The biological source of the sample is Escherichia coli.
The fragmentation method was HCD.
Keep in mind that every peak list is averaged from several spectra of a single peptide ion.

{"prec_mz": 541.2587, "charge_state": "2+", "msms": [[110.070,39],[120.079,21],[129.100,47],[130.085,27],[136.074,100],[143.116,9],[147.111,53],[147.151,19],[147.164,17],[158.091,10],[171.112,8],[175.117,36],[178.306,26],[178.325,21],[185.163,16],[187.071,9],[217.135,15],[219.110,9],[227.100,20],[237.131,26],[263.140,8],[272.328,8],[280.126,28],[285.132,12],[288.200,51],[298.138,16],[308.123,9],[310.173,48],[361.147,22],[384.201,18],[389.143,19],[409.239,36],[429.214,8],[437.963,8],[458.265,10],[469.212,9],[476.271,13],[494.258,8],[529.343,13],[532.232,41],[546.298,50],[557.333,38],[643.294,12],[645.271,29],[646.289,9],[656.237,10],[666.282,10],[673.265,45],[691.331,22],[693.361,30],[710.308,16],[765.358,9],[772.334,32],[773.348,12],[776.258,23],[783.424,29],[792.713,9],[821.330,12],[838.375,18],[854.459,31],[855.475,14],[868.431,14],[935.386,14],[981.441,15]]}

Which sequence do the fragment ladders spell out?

Precursor record: m/z 541.2587 | charge 2+ | neutral mass 1080.503 Da.

The y ladder begins at 19.018 (water plus a proton) and is read from the C-terminus:
y1 147.111: +128.093 = K
y2 310.173: +163.062 = Y
y3 409.239: +99.066 = V
y4 546.298: +137.059 = H
y5 693.361: +147.063 = F
Difference between MH+ and the last y ion: 388.15 = an unresolved gap

b series read N-terminus first; origin at a proton (1.007):
b? 389.143: +388.136 = an unresolved gap
b? 673.265: +284.122 = a gap, perhaps F + H
b? 772.334: +99.069 = V
b? 935.386: +163.052 = Y
Beyond the last b ion, up to the whole peptide (MH+, less water): 128.11 = K

Reading, N- to C-terminus: (388.136 Da)FHVYK (unresolved stretches are given as masses).

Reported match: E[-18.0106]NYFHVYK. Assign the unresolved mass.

388.136 Da is E[-18.0106]NY, whose residues add up to 388.138.
Whole peptide: calculated 1080.503 Da, measured 1080.503.

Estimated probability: 0.99
What each peak is:
y1 147.111
y2 310.173
y3 409.239
y4 546.298
y5 693.361
b3 389.143
b5 673.265
b6 772.334
b7 935.386
y1-H2O 129.100
y1-NH3 130.085
b5-NH3 656.237
a3 361.147
a5 645.271
internal-HV 237.131
internal-VY 263.140
internal-FH 285.132
internal-FHV 384.201
H immonium 110.070
F immonium 120.079
Y immonium 136.074
b6 13C 773.348